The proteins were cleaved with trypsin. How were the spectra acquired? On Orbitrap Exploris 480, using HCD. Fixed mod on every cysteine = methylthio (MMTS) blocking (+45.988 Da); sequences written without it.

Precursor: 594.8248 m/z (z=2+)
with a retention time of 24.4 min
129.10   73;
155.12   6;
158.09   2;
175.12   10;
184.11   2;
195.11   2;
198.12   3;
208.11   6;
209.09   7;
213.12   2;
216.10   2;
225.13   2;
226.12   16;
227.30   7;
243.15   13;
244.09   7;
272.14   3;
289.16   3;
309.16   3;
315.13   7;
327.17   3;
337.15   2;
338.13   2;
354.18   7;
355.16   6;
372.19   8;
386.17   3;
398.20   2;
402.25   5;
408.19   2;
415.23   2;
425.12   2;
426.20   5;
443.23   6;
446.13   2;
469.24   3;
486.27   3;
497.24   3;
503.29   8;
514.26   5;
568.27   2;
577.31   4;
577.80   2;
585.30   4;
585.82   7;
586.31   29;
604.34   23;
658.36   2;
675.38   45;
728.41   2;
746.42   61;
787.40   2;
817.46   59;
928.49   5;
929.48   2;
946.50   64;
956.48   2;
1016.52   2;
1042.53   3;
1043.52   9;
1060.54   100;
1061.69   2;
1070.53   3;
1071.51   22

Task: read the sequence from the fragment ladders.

The precursor ion at m/z 594.8248 carries charge 2+, so its neutral mass is 1187.635 Da.

y series, read from the C-terminus, starting from water plus a proton (19.018):
y1 175.12: +156.10 = R
y2 289.16: +114.04 = N
y3 402.25: +113.09 = L/I
y4 503.29: +101.04 = T
y5 604.34: +101.05 = T
y6 675.38: +71.04 = A
y7 746.42: +71.04 = A
y8 817.46: +71.04 = A
y9 946.50: +129.04 = E
y10 1060.54: +114.04 = N
From the last y ion up to MH+: 128.10 = K

Reading from the N-terminal end, the b series starts at a proton (1.007):
b2 243.15: +242.14 = possibly E + L/I, or K + N (order not shown)
b3 372.19: +129.04 = E
b4 443.23: +71.04 = A
b5 514.26: +71.03 = A
b6 585.30: +71.04 = A
b8 787.40: +202.10 = possibly T + T
End of the b ladder to MH+ - H2O: 383.23 = a stretch of undetermined residues

The match is KNEAAATTLNR (calculated mass 1187.626 Da). The ladders do not distinguish L from I.

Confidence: good
Fragment matches: 158.09 [y1-NH3], 175.12 [y1], 216.10 [int(NE-CO)], 225.13 [b2-H2O], 226.12 [b2-NH3], 243.15 [b2], 244.09 [int(NE)], 272.14 [y2-NH3], 289.16 [y2], 315.13 [int(NEA)], 354.18 [b3-H2O], 355.16 [b3-NH3], 372.19 [b3], 386.17 [int(NEAA)], 402.25 [y3], 415.23 [a4], 426.20 [b4-NH3], 443.23 [b4], 486.27 [y4-NH3], 497.24 [b5-NH3], 503.29 [y4], 514.26 [b5], 568.27 [b6-NH3], 585.30 [b6], 585.82 [p-H2O++], 586.31 [p-NH3++], 604.34 [y5], 658.36 [y6-NH3], 675.38 [y6], 728.41 [y7-H2O], 746.42 [y7], 787.40 [b8], 817.46 [y8], 928.49 [y9-H2O], 946.50 [y9], 1042.53 [y10-H2O], 1043.52 [y10-NH3], 1060.54 [y10]